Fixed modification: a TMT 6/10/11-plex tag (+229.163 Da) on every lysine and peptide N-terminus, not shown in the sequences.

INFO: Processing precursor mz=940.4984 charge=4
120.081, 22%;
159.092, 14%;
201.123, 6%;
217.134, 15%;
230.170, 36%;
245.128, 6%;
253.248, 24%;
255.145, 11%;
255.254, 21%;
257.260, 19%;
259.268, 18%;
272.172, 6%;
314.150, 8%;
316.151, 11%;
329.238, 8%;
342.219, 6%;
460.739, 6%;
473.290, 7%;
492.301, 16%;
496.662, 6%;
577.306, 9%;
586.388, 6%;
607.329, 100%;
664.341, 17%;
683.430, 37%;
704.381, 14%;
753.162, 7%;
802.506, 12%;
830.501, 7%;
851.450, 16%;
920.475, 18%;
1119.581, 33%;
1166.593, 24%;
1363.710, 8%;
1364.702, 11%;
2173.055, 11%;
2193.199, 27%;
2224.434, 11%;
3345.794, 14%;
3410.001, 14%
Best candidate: VYDPFSLDVWDPLKDFPFPSSALSASFPR - probable
PTMs: only the fixed ones | Molecular formula: C174[13C]8H262N36[15N]2O48 | Error: +5.5 ppm | Matched intensity: 70% | Specificity: one end was not made by the enzyme | Stretches of unproven order: S6-D8, V9-D11, P12-F16, P17-F18, P19-L23, A25-F27, P28-R29
Marked peaks: y2 = 272.17; y5 = 577.31; y6 = 664.34; y11 = 1119.58; y13 = 1363.71; y18 = 2193.20; b1 = 329.24; b2 = 492.30; b3 = 607.33; b4 = 704.38; b5 = 851.45; b8 = 1166.59; y2-NH3 = 255.15; y4-NH3 2+ = 245.13; b6-H2O = 920.48; internal SL = 201.12; internal SLD = 316.15; internal KD = 473.29; internal DPLK = 683.43; internal PLKDF = 830.50; imm. F = 120.08; imm. W = 159.09; cleaved tag = 230.17; y13 isotope = 1364.70

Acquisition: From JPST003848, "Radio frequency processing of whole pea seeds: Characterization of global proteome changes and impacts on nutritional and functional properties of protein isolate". Species sampled: Lathyrus oleraceus subsp. oleraceus. Experimental condition: material: seed protein isolate. Digestion of the proteins employed trypsin. Run on Q Exactive.